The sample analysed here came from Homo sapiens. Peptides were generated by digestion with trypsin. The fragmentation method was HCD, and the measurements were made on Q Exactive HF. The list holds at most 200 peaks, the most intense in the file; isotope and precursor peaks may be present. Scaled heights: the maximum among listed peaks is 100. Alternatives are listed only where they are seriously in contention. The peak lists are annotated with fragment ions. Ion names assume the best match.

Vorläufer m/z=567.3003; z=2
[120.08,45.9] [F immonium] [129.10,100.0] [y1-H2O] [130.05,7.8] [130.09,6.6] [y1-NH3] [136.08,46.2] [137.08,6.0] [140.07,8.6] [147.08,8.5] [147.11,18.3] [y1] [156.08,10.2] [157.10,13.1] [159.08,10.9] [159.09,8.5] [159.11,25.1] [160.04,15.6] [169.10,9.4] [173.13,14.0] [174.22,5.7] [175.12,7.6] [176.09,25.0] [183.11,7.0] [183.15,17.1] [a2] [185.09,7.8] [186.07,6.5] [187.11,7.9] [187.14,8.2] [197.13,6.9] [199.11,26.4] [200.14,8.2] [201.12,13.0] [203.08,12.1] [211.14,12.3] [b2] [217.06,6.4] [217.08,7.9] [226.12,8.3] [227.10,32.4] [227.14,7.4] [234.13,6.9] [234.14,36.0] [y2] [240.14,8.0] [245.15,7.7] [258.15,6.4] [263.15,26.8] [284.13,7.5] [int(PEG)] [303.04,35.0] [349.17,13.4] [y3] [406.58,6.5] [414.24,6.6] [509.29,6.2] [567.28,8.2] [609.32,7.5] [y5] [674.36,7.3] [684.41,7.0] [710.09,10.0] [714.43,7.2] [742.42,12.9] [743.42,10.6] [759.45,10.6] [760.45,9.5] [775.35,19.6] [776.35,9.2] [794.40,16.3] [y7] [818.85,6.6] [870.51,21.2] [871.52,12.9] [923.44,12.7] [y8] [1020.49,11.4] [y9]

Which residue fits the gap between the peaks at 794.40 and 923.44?
Spacing 129.04 -> glutamate (E), residue mass 129.04.

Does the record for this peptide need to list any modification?
No, none to report.

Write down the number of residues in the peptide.
Peptide length = 10 residues.

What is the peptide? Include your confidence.
IPEGQFIDSK
Probability correct: 0.99

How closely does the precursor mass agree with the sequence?
Error in ppm: +8.5 (calculated m/z 567.2955).

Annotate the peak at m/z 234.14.
m/z 234.14 is assigned as y2, that is, the last 2 residues (SK), charge 1+.

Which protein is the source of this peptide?
Myosin-2 (MYH2, Q9UKX2), residues 736 to 745 (shared; other genes: 5).